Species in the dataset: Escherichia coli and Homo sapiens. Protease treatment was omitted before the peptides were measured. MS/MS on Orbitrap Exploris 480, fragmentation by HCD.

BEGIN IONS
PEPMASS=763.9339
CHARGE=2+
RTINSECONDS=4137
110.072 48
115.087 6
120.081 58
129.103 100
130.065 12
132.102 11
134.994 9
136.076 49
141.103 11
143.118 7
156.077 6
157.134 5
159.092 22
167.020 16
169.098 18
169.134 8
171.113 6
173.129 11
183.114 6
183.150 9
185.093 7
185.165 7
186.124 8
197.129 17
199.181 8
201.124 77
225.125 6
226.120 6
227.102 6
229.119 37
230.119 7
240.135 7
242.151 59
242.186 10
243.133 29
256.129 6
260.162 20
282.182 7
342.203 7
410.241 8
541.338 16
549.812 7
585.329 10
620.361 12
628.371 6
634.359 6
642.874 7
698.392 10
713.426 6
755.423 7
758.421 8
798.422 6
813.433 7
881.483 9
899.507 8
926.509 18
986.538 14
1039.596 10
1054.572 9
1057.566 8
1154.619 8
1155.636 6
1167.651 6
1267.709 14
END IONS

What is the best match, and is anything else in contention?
{"DILKDKWSPALQI": "firm, 99%"}

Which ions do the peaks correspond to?
| m/z | ion |
|---|---|
| 201.124 | a_2 |
| 242.151 | y_2-H2O |
| 229.119 | b_2 |
| 243.133 | y_2-NH3 |
| 159.092 | Imm-W |
| 260.162 | y_2 |
| 541.338 | y_5 |
| 986.538 | b_8 |
| 1267.709 | b_11 |
| 132.102 | y_1 |
| 585.329 | b_5 |
| 698.392 | b_12 2+ |
| 881.483 | b_7-H2O |
| 1154.619 | b_10 |
| 899.507 | b_7 |
| 1057.566 | y_9 |
| 410.241 | internal PALQ |
| 282.182 | internal PAL |
| 755.423 | prec-NH3 2+ |
| 342.203 | b_3 |
| 634.359 | b_11 2+ |
| 713.426 | b_6 |
| 628.371 | y_6 |
| 1167.651 | y_10-H2O |
| 256.129 | internal SPA |

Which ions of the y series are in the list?
y1, y2, y5, y6 and y9.

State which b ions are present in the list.
b2, b3, b5, b6, b7, b8, b10, b11 and b12.

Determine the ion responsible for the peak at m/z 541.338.
At m/z 541.338: y_5, corresponding to the last 5 residues (PALQI), charge 1+.

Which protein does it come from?
Ubiquitin-conjugating enzyme E2 N (UBE2N, P61088, Homo sapiens), residues 89 to 101 (not unique: other genes encoding it, 1).